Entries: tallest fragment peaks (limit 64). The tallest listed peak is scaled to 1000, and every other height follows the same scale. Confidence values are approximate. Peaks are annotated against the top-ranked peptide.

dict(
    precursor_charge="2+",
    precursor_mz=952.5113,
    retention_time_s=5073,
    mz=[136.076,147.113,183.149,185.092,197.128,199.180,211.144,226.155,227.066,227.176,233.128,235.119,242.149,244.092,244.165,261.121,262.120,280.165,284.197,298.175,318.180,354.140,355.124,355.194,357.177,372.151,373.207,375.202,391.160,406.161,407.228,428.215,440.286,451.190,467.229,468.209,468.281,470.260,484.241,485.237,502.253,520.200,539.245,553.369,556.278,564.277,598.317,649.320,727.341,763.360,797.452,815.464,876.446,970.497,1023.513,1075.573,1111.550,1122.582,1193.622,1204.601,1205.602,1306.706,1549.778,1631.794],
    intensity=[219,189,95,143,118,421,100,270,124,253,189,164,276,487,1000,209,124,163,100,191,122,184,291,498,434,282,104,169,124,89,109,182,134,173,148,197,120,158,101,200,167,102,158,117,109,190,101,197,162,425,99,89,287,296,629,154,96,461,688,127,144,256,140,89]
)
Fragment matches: y1 (147.11); y2 (244.17); y3 (373.21); y4 (502.25); y5 (649.32); y6 (763.36); y7 (876.45); y8 (1023.51); y9 (1122.58); y10 (1193.62); y11 (1306.71); y13 (1549.78); b2 (227.18); b4 (470.26); b5 (598.32); y2-H2O (226.16); y3-H2O (355.19); y4-H2O (484.24); a2 (199.18); internal-LQ (242.15); internal-QD (244.09); internal-NF (262.12); internal-LAV (284.20); internal-AVF (318.18); internal-LQD (357.18); internal-QDQ (372.15); internal-FIN (375.20); internal-NFE (391.16); internal-FEE (406.16); internal-DQLA (428.22); internal-LQDQ (485.24); internal-NFEE (520.20)
Peptide: ILQDQLAVFINFEEPK
Estimated probability: 99%
Other contenders: -
Error: -0.6 ppm
Bond coverage: 14 of 15
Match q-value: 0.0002
Measured neutral mass: 1903.008 Da

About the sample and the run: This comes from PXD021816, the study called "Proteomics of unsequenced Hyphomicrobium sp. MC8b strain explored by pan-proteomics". Organism: Hyphomicrobium sp. MC8b. The sample: strain: MC8b; material: cells; medium: mineral minimal medium; time: exponential phase; genome: PRJEB40967. Enzyme: trypsin. Note that the instrument was Q Exactive HF.